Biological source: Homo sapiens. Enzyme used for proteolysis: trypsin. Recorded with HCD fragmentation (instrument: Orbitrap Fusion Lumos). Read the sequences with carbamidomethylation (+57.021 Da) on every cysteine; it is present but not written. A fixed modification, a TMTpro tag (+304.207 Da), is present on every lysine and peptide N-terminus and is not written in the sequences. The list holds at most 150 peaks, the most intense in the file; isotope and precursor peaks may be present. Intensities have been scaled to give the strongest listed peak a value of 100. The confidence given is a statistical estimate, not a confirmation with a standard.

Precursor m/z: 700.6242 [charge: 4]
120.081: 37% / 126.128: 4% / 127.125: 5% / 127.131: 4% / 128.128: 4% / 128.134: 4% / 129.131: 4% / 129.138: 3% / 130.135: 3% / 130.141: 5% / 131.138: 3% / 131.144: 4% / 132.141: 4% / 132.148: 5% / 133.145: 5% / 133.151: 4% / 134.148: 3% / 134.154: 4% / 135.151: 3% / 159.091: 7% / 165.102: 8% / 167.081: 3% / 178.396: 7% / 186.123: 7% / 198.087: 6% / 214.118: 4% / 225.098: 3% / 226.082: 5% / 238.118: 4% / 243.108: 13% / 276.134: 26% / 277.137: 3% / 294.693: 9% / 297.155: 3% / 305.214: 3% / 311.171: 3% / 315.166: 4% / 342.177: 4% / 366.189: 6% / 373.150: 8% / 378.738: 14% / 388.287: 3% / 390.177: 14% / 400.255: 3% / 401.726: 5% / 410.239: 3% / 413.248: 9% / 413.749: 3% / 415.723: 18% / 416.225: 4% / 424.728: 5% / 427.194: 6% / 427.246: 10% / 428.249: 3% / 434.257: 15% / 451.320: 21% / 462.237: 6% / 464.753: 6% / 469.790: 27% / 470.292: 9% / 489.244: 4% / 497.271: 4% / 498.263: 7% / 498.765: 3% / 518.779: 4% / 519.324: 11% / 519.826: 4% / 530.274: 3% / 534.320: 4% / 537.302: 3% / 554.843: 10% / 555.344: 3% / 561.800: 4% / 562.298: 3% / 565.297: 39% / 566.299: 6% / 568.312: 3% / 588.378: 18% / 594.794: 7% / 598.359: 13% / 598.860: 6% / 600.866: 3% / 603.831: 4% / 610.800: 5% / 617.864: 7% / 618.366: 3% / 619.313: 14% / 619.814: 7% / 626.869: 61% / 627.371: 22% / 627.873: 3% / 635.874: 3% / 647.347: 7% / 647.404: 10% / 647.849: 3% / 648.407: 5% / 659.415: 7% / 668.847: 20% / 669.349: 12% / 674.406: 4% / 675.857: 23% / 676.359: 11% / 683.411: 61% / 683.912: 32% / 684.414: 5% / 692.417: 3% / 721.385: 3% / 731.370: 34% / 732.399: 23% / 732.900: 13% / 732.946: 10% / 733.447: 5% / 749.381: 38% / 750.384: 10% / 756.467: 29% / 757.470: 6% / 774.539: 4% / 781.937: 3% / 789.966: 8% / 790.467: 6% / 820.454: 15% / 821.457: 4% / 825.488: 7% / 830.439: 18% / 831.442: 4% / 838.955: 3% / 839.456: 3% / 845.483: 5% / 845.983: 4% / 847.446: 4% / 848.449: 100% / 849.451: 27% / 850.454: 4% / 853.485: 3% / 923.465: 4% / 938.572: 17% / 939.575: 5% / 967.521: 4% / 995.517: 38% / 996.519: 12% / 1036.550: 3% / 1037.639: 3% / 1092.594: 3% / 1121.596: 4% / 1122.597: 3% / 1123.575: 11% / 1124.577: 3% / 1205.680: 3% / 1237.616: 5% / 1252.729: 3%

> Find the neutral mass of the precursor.
In daltons, 2798.468, from (m/z − 1.00728) × 4.

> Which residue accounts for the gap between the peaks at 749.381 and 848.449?
The gap is 99.068, which matches valine (V), residue mass 99.068.

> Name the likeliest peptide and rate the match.
EMPSVFQNVLGSAVLS[Phospho]PAHK - 99%

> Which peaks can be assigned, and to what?
848.449 (b5) | 626.869 (y10-H3PO4²⁺) | 683.411 (y11-H3PO4²⁺) | 565.297 (b2) | 749.381 (b4) | 995.517 (b6) | 120.081 (imm F) | 731.370 (b4-H2O) | 683.912 (y11-H3PO4²⁺ 13C) | 756.467 (y4) | 849.451 (b5 13C) | 469.790 (y6-H3PO4²⁺) | 276.134 (int. FQ) | 675.857 (y10²⁺) | 732.399 (y11²⁺) | 627.371 (y10-H3PO4²⁺ 13C) | 451.320 (y1) | 830.439 (b5-H2O) | 588.378 (y2) | 938.572 (y6-H3PO4) | 820.454 (a5) | 434.257 (b1) | 378.738 (y4²⁺) | 390.177 (int. FQN) | 598.359 (y9-H3PO4²⁺) | 732.900 (y11²⁺ 13C) | 243.108 (int. QN) | 996.519 (b6 13C) | 1123.575 (b7) | 519.324 (y7-H3PO4²⁺) | 676.359 (y10²⁺ 13C) | 554.843 (y8-H3PO4²⁺) | 750.384 (b4 13C) | 732.946 (y12-H3PO4²⁺) | 413.248 (y5-H3PO4²⁺) | 294.693 (y2²⁺) | 470.292 (y6-H3PO4²⁺ 13C) | 789.966 (y13-H3PO4²⁺) | 647.347 (y9²⁺) | 825.488 (y5-H3PO4) | 659.415 (y3) | 186.123 (int. NV-CO) | 757.470 (y4 13C) | 790.467 (y13-H3PO4²⁺ 13C) | 598.860 (y9-H3PO4²⁺ 13C) | 462.237 (y5²⁺) | 566.299 (b2 13C) | 1237.616 (b8) | 133.145 (reporter) | 939.575 (y6-H3PO4 13C) | 684.414 (y11-H3PO4²⁺ 13C2) | 130.141 (reporter) | 132.148 (reporter) | 127.125 (reporter) | 733.447 (y12-H3PO4²⁺ 13C) | 128.128 (reporter) | 126.128 (reporter) | 134.154 (reporter) | 127.131 (reporter) | 131.144 (reporter) | 214.118 (int. NV) | 821.457 (a5 13C) | 132.141 (reporter) | 342.177 (int. QNV) | 603.831 (y8²⁺) | 518.779 (y6²⁺) | 129.131 (reporter) | 128.134 (reporter) | 831.442 (b5-H2O 13C) | 315.166 (int. GSAV) | 519.826 (y7-H3PO4²⁺ 13C) | 923.465 (y5) | 489.244 (int. VFQN) | 967.521 (y15-H2O²⁺) | 850.454 (b5 13C2) | 133.151 (reporter) | 130.135 (reporter) | 1124.577 (b7 13C) | 1037.639 (y7-H3PO4) | 568.312 (y7²⁺) | 134.148 (reporter) | 1252.729 (y10-H3PO4) | 129.138 (reporter) | 781.937 (y12²⁺) | 721.385 (a4) | 1036.550 (y6) | 131.138 (reporter) | 555.344 (y8-H3PO4²⁺ 13C) | 537.302 (a2) | 838.955 (y13²⁺) | 627.873 (y10-H3PO4²⁺ 13C2) | 277.137 (int. FQ 13C) | 647.849 (y9²⁺ 13C) | 839.456 (y13²⁺ 13C) | 135.151 (reporter) | 305.214 (intact tag) | 413.749 (y5-H3PO4²⁺ 13C)

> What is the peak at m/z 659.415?
m/z 659.415: y3, the last 3 residues (AHK), charge 1+.